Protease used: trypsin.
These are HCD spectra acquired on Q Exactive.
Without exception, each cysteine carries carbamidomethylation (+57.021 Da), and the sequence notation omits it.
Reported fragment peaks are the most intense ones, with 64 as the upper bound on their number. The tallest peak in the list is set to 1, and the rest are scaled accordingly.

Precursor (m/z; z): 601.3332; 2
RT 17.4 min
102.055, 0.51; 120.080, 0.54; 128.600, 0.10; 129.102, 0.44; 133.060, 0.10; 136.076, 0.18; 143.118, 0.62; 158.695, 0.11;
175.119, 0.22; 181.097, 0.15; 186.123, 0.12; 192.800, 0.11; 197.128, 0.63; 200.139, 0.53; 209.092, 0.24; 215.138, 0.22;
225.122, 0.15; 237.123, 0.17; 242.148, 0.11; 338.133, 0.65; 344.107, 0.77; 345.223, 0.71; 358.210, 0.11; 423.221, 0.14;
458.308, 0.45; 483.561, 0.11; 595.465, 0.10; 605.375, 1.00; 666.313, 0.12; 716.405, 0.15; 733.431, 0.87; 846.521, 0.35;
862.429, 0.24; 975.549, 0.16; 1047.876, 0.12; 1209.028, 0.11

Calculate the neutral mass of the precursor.
Applying (m/z − 1.00728) × 2 yields 1200.652 Da.

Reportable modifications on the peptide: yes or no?
None to report.

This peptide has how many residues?
The peptide has 10 residues.

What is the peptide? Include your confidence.
EPEIQFLGLR 99%

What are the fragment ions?
102.055 = a1, 120.080 = F immonium, 175.119 = y1, 209.092 = b2-H2O, 242.148 = int(IQ), 338.133 = b3-H2O, 345.223 = y3, 458.308 = y4, 605.375 = y5, 716.405 = y6-NH3, 733.431 = y6, 846.521 = y7

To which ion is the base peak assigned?
m/z 605.375 represents y5, namely the last 5 residues (FLGLR), charge 1+.